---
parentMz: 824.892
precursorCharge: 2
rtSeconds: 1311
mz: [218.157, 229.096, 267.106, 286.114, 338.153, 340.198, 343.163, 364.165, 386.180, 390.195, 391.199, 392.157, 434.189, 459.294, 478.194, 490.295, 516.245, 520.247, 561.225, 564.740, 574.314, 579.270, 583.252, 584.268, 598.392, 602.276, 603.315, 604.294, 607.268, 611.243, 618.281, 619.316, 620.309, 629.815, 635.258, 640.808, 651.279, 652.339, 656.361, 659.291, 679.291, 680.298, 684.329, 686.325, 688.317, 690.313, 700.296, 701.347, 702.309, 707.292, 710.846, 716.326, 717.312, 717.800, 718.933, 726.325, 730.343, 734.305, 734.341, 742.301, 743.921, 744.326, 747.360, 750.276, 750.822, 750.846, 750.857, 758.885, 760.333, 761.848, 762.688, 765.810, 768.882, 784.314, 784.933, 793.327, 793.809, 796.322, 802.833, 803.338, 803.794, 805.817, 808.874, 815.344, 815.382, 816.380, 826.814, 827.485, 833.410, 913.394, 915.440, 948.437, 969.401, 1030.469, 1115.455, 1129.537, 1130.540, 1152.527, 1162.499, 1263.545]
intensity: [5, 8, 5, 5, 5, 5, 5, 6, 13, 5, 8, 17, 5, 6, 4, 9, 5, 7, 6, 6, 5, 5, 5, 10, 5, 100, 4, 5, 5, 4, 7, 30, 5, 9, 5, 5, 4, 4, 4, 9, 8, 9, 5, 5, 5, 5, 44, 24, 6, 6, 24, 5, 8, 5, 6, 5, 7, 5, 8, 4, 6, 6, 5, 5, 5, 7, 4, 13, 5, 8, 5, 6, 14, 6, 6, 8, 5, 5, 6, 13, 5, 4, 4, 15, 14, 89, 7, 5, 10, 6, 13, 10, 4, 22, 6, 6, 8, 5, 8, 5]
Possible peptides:
  NNYKVDVDVPDDAGK - near certain
Formula: C70H109N19O27
Theoretical neutral mass: 1647.7740 Da
Cleavages seen: 9 of 14
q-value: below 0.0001
Peak annotations: y4 = 390.195; y6 = 602.276; y7 = 701.347; y8 = 816.380; y9 = 915.440; y10 = 1030.469; y11 = 1129.537; y13^2 = 710.846; b2 = 229.096; b3 = 392.157; b4 = 520.247; b5 = 619.316; b6 = 734.341; b7 = 833.410; b8 = 948.437; y6-18 = 584.268; y7-17 = 684.329; y12-18^2 = 620.309; b6-18 = 716.326; b6-17 = 717.312; b12-17^2 = 679.291; a3 = 364.165; y11 M+1 = 1130.540
Further peaks fit a co-eluting peptide: FTHFSDSFSSSENR/2 at m/z 824.35, with b3 = 386.180; y8 = 913.394; b8 = 969.401; y10 = 1115.455

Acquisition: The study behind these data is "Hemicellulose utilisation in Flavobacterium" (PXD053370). The sample is from Flavobacterium sp. F52. Recorded for this sample: strain: DSM2064 (UW101); material: whole cells; medium: minimal A medium with glucose. Cleavage enzyme: trypsin. The instrument was Orbitrap Fusion.